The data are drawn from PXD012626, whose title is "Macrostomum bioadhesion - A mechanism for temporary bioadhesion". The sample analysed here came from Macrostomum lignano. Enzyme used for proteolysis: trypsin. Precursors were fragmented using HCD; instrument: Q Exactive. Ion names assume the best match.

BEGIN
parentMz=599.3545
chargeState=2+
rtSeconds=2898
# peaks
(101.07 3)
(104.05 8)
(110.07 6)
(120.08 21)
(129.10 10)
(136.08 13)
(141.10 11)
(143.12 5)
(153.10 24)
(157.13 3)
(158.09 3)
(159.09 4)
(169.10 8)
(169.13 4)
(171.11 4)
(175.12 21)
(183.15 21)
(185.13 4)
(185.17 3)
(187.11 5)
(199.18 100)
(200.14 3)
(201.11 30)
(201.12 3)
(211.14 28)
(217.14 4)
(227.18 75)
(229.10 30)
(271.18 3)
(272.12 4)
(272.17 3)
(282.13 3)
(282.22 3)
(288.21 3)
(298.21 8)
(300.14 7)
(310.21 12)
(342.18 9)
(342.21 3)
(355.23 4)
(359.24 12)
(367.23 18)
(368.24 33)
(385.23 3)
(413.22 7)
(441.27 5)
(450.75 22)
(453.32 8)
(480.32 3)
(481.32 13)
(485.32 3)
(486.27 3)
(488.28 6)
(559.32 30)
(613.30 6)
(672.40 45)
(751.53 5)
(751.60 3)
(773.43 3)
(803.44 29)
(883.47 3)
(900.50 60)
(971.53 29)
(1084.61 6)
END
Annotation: 175.12 -> y1 +R, 288.21 -> y2 +I, 359.24 -> y3 +A, 488.28 -> y4 +E, 559.32 -> y5 +A, 672.40 -> y6 +L, 803.44 -> y7 +M, 900.50 -> y8 +P, 450.75 -> y8²⁺, 971.53 -> y9 +A, 486.27 -> y9²⁺, 1084.61 -> y10 +L, 227.18 -> b2 +IL, 298.21 -> b3 +A, 158.09 -> y1-NH3, 271.18 -> y2-NH3, 342.21 -> y3-NH3, 883.47 -> y8-NH3, 199.18 -> a2, 141.10 -> int AP-CO, 157.13 -> int LA-CO, 169.10 -> int AP, 185.13 -> int LA, 201.11 -> int PM-CO, 229.10 -> int PM, 272.12 -> int AEA, 300.14 -> int APM, 342.18 -> int PML, 413.22 -> int LAPM, 613.30 -> int PMLAEA, 104.05 -> immonium M
Suggested sequence: ILAPMLAEAIR
Reliability: 99%
Chemical formula: C54H96N14O14S | Precursor mass error: -0.6 ppm | Bond coverage: 10 of 10 | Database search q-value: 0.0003 | Neutral mass: 1196.694 Da